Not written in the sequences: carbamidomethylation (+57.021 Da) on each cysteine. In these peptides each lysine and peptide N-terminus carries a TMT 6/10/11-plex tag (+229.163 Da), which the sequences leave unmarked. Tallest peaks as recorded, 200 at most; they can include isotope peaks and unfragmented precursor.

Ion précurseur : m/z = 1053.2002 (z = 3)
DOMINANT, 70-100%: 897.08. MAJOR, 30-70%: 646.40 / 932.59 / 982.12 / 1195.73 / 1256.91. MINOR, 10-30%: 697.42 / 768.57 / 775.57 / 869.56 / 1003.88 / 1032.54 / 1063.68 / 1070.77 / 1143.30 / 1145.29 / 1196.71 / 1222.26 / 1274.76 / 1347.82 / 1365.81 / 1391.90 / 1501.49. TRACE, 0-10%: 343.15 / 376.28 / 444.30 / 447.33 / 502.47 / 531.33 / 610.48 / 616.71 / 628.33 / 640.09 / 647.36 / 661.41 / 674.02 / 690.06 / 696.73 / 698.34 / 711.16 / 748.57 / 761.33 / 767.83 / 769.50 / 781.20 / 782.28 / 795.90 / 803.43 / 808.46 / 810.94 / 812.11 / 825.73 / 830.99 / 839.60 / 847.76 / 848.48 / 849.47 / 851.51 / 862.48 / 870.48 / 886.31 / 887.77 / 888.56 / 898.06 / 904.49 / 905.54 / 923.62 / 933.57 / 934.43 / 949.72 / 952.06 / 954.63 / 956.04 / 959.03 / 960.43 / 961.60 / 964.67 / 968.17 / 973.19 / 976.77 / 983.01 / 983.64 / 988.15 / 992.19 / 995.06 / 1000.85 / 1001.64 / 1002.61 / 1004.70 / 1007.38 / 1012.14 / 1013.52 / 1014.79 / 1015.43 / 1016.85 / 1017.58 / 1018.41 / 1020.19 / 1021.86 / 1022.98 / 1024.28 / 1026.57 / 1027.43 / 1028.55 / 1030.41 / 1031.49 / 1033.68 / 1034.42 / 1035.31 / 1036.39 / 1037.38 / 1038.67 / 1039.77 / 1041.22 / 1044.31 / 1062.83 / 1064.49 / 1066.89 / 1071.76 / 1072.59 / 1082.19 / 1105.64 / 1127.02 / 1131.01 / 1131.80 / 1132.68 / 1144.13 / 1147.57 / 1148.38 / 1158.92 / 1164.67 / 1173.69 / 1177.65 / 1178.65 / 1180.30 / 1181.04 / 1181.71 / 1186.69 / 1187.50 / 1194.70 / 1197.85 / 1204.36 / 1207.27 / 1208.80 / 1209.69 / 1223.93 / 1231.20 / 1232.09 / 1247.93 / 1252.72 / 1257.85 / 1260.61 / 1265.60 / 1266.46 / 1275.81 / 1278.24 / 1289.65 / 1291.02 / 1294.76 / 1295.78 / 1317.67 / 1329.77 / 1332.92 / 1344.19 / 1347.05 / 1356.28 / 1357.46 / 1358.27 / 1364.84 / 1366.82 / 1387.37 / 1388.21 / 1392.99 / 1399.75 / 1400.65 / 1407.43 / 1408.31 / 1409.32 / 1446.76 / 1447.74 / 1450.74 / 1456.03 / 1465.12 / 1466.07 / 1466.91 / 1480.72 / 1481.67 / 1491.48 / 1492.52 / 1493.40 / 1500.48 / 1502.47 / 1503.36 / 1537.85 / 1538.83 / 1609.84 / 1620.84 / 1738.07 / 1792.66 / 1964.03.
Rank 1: LTSDKPCCEAGDAVYYTASYAK
Probability correct: 99%
Explained intensity: 64%; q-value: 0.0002; Protein's organism: Homo sapiens; Neutral mass: 3156.579 Da; Order not fixed by the main ion series: T2-D4, P6-E9
Matched peaks: 897.08 is b(12) 2+, 982.12 is b(14) 2+, 1195.73 is y(8), 1256.91 is y(18) 2+, 932.59 is b(13) 2+, 646.40 is b(4), 1365.81 is y(10), 1145.29 is b(16) 2+, 1032.54 is y(7), 869.56 is y(6), 1003.88 is b(5), 1063.68 is b(15) 2+, 775.57 is b(9) 2+, 1222.26 is b(18)-H2O 2+, 697.42 is y(4), 1391.90 is b(21) 2+, 1196.71 is y(8) isotope, 768.57 is y(5), 1274.76 is b(19) 2+, 1347.82 is y(10)-H2O or b(20)-NH3 2+, 810.94 is b(10) 2+, 1186.69 is b(17)-H2O 2+, 1366.82 is y(10) isotope, 1033.68 is y(7) isotope, 1408.31 is y(21) 2+, 610.48 is y(3), 1231.20 is b(18) 2+, 447.33 is y(2), 647.36 is b(4) isotope, 1294.76 is y(9), 376.28 is y(1), 1004.70 is b(5) isotope, 870.48 is y(6) isotope, 1537.85 is y(12), 1356.28 is b(20) 2+, 502.47 is b(5) 2+, 698.34 is y(4) isotope, 839.60 is b(11) 2+, 1295.78 is y(9) isotope, 1538.83 is y(12) isotope, 851.51 is y(6)-H2O

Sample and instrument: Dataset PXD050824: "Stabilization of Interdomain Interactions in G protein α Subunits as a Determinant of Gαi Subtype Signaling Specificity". Organism: Homo sapiens. For digestion, trypsin was used. Run on Orbitrap Fusion, fragmented with CID. MS2 resolution: low (0.5 m/z tolerance).